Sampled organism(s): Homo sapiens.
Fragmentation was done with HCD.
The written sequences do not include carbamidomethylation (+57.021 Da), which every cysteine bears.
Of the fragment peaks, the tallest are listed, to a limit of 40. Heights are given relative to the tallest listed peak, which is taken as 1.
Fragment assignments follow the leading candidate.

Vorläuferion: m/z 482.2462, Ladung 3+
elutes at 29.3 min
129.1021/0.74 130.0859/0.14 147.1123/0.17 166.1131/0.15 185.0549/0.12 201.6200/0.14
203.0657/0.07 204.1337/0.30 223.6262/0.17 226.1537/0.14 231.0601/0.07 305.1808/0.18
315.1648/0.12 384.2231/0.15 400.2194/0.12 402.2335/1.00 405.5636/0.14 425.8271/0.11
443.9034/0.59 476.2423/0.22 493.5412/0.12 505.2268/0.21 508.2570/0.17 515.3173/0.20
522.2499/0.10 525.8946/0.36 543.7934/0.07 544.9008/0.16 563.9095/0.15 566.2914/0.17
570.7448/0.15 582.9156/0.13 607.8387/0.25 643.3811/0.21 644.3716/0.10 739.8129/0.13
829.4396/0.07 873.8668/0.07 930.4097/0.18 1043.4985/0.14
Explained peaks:
* 147.1123 = y1 +K
* 204.1337 = y2 +G
* 305.1808 = y3 +T
* 402.2335 = y4 +P
* 201.6200 = y4^2
* 515.3173 = y5 +L
* 643.3811 = y7 +GA
* 829.4396 = y9 +GE
* 543.7934 = y11^2 +EK
* 607.8387 = y12^2 +K
* 405.5636 = y12^3
* 443.9034 = y13^3 +D
* 231.0601 = b2 +DD
* 930.4097 = b9
* 1043.4985 = b10 +L
* 522.2499 = b10^2
* 129.1021 = y1-18
* 130.0859 = y1-17
* 384.2231 = y4-18
* 203.0657 = a2
* 476.2423 = prec-18^3
* 315.1648 = EKG internal
Possible identities: {"DDKEKGEGALPTGK": "99%"}
Modifications: none
Error: -2.6 ppm
Explained intensity: 66%
Cleavages seen: 10 of 13
Residues whose order the peaks leave open: E4-K5, G6-E7, G8-A9